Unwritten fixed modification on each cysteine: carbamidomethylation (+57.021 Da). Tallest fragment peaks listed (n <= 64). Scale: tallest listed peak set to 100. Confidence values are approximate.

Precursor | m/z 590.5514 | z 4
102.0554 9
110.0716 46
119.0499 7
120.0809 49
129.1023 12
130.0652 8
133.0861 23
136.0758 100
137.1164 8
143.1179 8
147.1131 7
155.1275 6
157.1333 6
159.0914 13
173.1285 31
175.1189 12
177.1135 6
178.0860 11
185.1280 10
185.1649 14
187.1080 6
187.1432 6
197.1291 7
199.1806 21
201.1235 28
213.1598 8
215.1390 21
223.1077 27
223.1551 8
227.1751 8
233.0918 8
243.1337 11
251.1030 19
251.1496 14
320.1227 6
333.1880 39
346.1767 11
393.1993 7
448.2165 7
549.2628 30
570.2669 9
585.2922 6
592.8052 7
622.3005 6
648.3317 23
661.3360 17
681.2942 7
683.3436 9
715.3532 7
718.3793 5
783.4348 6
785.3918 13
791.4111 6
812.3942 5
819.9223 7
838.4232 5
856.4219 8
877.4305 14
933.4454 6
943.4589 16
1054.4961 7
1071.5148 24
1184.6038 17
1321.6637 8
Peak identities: [(136.0758, "Imm-Y"), (120.0809, "Imm-F"), (110.0716, "Imm-H"), (333.1880, "y3"), (173.1285, "int(SI-CO)"), (549.2628, "y5"), (201.1235, "int(SI)"), (223.1077, "a2"), (1071.5148, "y10"), (648.3317, "y6"), (199.1806, "int(IL-CO)"), (215.1390, "int(LE-CO)"), (251.1030, "b2"), (1184.6038, "y11"), (661.3360, "y12++"), (943.4589, "y9"), (251.1496, "int(LH)"), (877.4305, "y16++"), (785.3918, "y7"), (175.1189, "y1"), (243.1337, "int(LE)"), (346.1767, "b3-H2O"), (102.0554, "Imm-E"), (223.1551, "int(LH-CO)"), (233.0918, "b2-H2O"), (856.4219, "y8"), (227.1751, "int(IL)"), (1321.6637, "y12"), (448.2165, "y4"), (1054.4961, "y10-NH3"), (592.8052, "y11++"), (819.9223, "y15++"), (393.1993, "y7++"), (320.1227, "int(N(+0.98)GF)"), (791.4111, "y14++"), (585.2922, "y16+++"), (933.4454, "y17-NH3++"), (838.4232, "y8-H2O")]
Possible sequences:
1) YSILEN(+0.98)GFLHIQSAHVTDTGR | fairly high, 95%
Elemental formula: C104H159N29O34
Precursor mass error: +6.8 ppm
Intensity explained: 76%
Species: Homo sapiens
Residues whose order the peaks leave open: Y1-S2, I3-E5, F8-L9, T19-G20

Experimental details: Sample from Homo sapiens. Experimental condition: material: breast tumour tissue (FFPE) spiked with super-SILAC mix. The digest was prepared with trypsin. Spectra were acquired by HCD fragmentation.